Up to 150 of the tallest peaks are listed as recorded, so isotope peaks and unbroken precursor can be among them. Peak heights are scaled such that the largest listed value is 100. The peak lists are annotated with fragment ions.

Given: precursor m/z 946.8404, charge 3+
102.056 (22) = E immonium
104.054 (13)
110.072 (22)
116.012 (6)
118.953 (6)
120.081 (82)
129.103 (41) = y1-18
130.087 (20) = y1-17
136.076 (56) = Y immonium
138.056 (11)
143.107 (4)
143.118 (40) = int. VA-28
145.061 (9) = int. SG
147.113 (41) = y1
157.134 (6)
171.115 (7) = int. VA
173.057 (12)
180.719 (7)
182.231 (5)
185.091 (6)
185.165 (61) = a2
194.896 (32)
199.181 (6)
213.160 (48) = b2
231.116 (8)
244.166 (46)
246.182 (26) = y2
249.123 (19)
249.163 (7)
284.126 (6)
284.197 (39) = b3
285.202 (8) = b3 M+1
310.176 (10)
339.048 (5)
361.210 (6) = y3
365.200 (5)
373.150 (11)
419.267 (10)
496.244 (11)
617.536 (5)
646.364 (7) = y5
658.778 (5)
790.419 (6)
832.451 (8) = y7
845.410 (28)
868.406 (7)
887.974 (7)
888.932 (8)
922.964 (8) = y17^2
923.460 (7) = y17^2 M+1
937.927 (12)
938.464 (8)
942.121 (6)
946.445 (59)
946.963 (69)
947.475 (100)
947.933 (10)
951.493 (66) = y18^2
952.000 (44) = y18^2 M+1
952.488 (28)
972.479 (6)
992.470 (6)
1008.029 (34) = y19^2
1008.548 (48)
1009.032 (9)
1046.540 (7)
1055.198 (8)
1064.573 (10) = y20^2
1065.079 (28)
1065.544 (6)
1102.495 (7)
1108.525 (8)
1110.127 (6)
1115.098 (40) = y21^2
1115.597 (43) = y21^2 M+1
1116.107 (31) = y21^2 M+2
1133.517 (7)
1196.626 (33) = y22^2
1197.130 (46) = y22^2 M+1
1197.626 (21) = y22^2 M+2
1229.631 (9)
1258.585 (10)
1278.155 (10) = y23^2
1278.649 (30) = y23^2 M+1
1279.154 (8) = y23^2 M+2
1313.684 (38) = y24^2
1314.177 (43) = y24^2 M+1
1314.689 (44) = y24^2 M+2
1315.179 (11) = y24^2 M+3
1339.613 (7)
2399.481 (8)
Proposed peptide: LVAYYTLIGASGQREVVADSVWVDVK
Reliability: 99%
Molecular formula: C130H204N32O39; Calculated monoisotopic mass: 2837.4963 Da; Intensity explained: 53%; Bonds covered: 13 of 25; From protein: Complement C3 (C3, P01024); Protein's organism: Homo sapiens; Measured neutral mass: 2837.499 Da

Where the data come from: This one is from Homo sapiens. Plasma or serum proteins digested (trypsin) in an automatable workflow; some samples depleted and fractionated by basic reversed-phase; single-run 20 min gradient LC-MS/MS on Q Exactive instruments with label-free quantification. enzyme=trypsin. The technique used to fragment the peptides was HCD.